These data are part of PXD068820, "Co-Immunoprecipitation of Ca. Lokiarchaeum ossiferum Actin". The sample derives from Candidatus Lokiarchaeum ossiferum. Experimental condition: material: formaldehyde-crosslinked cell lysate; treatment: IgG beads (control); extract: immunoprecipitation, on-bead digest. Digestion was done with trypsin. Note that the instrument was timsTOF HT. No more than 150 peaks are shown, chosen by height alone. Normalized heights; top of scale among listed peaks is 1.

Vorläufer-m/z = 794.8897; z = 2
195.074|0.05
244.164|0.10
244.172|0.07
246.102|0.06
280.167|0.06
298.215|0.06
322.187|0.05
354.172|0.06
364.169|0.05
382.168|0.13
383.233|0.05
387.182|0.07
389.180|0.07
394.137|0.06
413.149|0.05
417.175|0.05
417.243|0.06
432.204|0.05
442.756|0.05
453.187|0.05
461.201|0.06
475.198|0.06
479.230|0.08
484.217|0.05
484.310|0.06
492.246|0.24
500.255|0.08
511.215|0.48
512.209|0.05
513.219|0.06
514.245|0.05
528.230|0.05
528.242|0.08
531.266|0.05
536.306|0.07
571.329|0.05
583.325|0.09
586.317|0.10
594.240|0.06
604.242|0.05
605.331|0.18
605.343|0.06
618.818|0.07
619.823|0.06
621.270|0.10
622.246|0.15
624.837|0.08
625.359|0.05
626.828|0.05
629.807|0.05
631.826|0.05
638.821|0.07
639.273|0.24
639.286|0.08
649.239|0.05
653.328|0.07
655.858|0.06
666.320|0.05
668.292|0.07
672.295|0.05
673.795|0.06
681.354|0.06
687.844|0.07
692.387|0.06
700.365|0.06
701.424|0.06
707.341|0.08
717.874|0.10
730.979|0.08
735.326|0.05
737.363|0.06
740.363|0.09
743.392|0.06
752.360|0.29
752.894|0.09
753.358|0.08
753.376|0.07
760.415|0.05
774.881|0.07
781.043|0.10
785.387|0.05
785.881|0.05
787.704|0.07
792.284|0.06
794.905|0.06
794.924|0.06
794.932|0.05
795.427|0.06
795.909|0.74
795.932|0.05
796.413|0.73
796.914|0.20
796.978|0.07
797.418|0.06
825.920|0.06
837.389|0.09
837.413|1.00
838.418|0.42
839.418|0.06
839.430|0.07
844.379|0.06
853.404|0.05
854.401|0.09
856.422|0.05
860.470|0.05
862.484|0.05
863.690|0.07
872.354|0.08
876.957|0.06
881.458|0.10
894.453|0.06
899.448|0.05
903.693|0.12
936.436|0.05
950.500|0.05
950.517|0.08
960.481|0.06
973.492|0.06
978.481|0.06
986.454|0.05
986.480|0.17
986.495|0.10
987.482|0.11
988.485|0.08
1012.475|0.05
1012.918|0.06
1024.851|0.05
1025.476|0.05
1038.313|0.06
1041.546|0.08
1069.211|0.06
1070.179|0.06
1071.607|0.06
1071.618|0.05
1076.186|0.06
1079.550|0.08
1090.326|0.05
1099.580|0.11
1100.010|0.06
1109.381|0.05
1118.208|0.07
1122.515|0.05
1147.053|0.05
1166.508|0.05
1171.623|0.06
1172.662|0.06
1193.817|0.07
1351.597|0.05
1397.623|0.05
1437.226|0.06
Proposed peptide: (-17.03)-QVGNEQLPSFFDPK (prob. 99%)
Theoretical neutral mass: 1587.7569 Da; Source protein: Tubulin-like protein CetZ (NEF87_000709, A0ABY6HLN9); Location: 74-87; Organism: Candidatus Lokiarchaeum; Neutral mass: 1587.765 Da; Order not shown by the fragments: Q1-N4, F10-D12, P13-K14
Peak identities: 244.164 y2+, 382.168 b4+, 479.230 internal PSFF, 511.215 b5+, 531.266 y9-NH3++, 621.270 b6-H2O+, 622.246 b6-NH3+, 639.273 b6+, 653.328 y5+, 735.326 b7-NH3+, 740.363 y6+, 752.360 b7+, 753.358 b7+ isotope, 785.881 prec-H2O++, 837.413 y7+, 838.418 y7+ isotope, 839.418 y7+ 2nd isotope, 936.436 b9+, 950.500 y8+